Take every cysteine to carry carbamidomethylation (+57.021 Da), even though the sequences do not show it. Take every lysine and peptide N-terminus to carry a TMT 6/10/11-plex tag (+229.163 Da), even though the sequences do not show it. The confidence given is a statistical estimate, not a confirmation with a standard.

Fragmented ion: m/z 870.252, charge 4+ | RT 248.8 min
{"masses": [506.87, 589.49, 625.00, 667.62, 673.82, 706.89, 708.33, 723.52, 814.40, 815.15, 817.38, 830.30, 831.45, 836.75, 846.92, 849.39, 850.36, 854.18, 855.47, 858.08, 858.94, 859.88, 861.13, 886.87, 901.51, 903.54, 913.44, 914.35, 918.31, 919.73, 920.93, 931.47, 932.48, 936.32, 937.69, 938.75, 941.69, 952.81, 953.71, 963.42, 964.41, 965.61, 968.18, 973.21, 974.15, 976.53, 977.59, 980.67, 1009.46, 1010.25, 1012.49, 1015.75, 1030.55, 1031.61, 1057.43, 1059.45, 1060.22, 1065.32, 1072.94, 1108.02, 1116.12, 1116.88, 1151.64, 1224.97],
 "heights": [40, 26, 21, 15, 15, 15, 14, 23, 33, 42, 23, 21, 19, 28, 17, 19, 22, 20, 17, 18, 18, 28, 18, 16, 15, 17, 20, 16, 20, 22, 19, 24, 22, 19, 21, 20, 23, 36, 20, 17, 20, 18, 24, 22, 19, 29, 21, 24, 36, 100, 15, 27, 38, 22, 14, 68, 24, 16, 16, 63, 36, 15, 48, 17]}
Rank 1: QLDEDTVFALVNYIFFKGKWK [very high]
Formula: C156[13C]16H261N31[15N]4O40
Calculated monoisotopic mass: 3476.9883 Da
Residues the ladder does not order: Q1-D5, Y13-K17, K19-K21
Fragment matches:
830.30: b5
913.44: b6-H2O
919.73: y3
931.47: b6
952.81: y9²⁺
976.53: y4
977.59: y4 13C
1009.46: y10²⁺
1012.49: b7-H2O
1030.55: b7
1031.61: b7 13C
1059.45: y11²⁺
1116.12: y12²⁺
1151.64: y13²⁺
1224.97: y14²⁺

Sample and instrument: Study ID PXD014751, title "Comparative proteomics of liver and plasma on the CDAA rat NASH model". Sample species: Rattus norvegicus. Experimental condition: strain: Han Wistar (RjHan:WI); time: 12 weeks on diet; diet: CDAA and CSAA animals mixed in one TMT plex. The sample was digested using trypsin. Setup: Orbitrap Fusion Lumos, CID. Fragment tolerance: 0.5 m/z.